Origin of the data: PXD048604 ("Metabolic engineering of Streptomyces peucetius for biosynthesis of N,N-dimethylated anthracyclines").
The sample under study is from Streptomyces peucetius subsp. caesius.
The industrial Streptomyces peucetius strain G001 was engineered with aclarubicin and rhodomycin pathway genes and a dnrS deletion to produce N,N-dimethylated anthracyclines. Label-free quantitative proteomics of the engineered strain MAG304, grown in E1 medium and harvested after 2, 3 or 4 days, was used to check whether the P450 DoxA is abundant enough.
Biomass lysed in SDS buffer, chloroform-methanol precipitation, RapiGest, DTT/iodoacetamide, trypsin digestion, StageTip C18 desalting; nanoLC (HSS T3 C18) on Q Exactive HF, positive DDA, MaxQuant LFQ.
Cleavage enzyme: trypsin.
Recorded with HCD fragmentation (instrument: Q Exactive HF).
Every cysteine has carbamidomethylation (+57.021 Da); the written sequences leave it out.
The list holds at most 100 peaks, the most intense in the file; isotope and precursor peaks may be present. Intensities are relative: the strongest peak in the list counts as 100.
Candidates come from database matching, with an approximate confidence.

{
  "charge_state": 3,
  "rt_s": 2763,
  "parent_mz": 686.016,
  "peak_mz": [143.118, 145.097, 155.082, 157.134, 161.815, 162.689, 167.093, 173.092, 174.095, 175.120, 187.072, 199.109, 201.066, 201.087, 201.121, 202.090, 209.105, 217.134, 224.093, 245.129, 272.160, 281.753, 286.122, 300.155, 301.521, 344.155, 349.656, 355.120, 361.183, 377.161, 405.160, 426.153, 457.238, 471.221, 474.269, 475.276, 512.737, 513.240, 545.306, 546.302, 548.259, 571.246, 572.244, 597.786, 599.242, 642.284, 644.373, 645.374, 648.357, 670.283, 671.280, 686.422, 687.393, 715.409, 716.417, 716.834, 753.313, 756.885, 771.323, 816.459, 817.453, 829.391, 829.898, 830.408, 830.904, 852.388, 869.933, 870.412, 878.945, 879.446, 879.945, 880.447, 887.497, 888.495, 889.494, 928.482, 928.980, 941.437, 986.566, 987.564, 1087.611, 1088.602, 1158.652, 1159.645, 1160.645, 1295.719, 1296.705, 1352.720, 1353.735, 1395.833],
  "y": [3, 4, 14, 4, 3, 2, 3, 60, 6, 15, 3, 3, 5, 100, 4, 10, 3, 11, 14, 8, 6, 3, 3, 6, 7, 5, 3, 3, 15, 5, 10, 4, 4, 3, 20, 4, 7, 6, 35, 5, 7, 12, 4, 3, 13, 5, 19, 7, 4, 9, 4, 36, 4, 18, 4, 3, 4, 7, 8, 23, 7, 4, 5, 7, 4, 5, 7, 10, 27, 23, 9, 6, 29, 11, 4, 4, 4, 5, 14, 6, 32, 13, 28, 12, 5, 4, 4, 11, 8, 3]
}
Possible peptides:
1) AEVPFCGHATVATAVALGER (firm)
Monoisotopic mass: 2055.0208 Da
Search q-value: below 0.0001
Neutral mass: 2055.026 Da
Order not fixed by the main ion series: A1-E2, P4-F5, G18-E19
Peak annotations: 173.092 -> a2 | 174.095 -> a2 iso1 | 175.120 -> y1 | 187.072 -> GE internal | 201.087 -> b2 | 202.090 -> b2 iso1 | 209.105 -> HA internal | 217.134 -> PF-CO internal | 245.129 -> PF internal | 272.160 -> a3 | 300.155 -> b3 | 344.155 -> y3-NH3 | 355.120 -> CGH internal | 361.183 -> y3 | 405.160 -> PFC internal | 426.153 -> CGHA internal | 457.238 -> y4-NH3 | 474.269 -> y4 | 475.276 -> y4 iso1 | 545.306 -> y5 | 599.242 -> PFCGH internal | 644.373 -> y6 | 645.374 -> y6 iso1 | 648.357 -> y13 2+ | 715.409 -> y7 | 716.417 -> y7 iso1 | 756.885 -> y15 2+ | 816.459 -> y8 | 869.933 -> y17-H2O 2+ | 878.945 -> y17 2+ | 879.446 -> y17 2+ iso1 | 879.945 -> y17 2+ iso2 | 880.447 -> y17 2+ iso3 | 887.497 -> y9 | 888.495 -> y9 iso1 | 889.494 -> y9 iso2 | 928.482 -> y18 2+ | 928.980 -> y18 2+ iso1 | 986.566 -> y10 | 987.564 -> y10 iso1 | 1087.611 -> y11 | 1158.652 -> y12 | 1295.719 -> y13 | 1352.720 -> y14